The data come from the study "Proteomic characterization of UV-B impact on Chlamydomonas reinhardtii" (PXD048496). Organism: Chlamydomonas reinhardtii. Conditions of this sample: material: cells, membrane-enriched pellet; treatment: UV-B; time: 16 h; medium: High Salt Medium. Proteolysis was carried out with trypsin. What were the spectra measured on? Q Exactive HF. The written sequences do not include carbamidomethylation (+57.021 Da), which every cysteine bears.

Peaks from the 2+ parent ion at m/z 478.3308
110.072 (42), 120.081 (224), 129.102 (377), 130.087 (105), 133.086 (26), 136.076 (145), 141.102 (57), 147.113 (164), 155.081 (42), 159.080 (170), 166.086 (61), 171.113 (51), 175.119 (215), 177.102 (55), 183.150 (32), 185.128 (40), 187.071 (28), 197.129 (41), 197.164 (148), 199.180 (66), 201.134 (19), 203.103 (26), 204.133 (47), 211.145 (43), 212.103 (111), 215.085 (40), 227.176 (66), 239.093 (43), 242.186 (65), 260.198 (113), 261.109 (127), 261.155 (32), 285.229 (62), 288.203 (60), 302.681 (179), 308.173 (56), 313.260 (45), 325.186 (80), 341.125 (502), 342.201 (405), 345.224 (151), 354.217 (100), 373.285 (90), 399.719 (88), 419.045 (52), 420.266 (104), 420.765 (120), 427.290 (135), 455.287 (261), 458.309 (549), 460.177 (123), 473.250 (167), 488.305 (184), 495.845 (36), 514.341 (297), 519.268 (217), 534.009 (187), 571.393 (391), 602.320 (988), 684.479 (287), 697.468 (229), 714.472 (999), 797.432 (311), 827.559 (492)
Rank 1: KIILDLLK
ID confidence: high
Elemental formula: C46H86N10O11
Mass error: -0.7 ppm
Share of listed intensity explained: 30%
Bond coverage: 6 of 7
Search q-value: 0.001
Source protein: Alpha-amylase (CHLRE_08g362450v5, A0A2K3DGK5)
Taxon: Chlamydomonas reinhardtii
Observed mass: 954.647 Da
Residues whose order the peaks leave open: none
Marked peaks:
y1-H2O+	129.102
y1-NH3+	130.087
y1+	147.113
b2+	242.186
y2+	260.198
int ILD	342.201
y3+	373.285
int IILD	455.287
y4+	488.305
y6+	714.472
y7+	827.559